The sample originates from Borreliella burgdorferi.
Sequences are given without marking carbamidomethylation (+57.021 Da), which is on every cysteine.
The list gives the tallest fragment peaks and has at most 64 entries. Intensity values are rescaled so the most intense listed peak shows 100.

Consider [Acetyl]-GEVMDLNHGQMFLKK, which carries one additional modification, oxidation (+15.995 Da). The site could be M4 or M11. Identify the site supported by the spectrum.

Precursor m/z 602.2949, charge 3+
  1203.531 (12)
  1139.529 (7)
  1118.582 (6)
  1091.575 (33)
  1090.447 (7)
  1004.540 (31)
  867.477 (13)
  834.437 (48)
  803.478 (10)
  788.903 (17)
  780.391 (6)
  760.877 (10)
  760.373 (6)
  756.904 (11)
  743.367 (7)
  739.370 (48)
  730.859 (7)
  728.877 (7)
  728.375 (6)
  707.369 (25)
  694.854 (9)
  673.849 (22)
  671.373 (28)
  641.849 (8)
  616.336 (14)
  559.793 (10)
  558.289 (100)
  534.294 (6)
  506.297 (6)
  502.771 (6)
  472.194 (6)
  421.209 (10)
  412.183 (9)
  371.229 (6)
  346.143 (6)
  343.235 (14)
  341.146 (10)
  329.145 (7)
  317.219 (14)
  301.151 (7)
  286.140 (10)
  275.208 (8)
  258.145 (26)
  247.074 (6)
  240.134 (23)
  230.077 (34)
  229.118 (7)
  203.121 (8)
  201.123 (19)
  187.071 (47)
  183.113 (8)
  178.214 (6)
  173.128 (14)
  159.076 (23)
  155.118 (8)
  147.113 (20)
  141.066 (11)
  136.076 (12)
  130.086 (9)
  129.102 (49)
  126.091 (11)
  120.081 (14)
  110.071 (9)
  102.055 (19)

The modified residue is M11: [Acetyl]-GEVMDLNHGQM[Oxidation]FLKK. A modification at M11 accounts for y10++ at 616.336, y11++ at 673.849 and y8+ at 1004.540, whereas one at M4 does not.

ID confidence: firm
Peaks accounted for: 147.113 y1+; 275.208 y2+; 867.477 y7+; 1004.540 y8+; 502.771 y8++; 1118.582 y9+; 559.793 y9++; 616.336 y10++; 673.849 y11++; 739.370 y12++; 788.903 y13++; 129.102 y1-H2O+; 130.086 y1-NH3+; 803.478 y7-CH4SO+; 641.849 y11-CH4SO++; 707.369 y12-CH4SO++; 730.859 y12-NH3++; 756.904 y13-CH4SO++; 780.391 y13-NH3++; 346.143 internal-VMD; 102.055 imm. E; 110.071 imm. H; 120.081 imm. F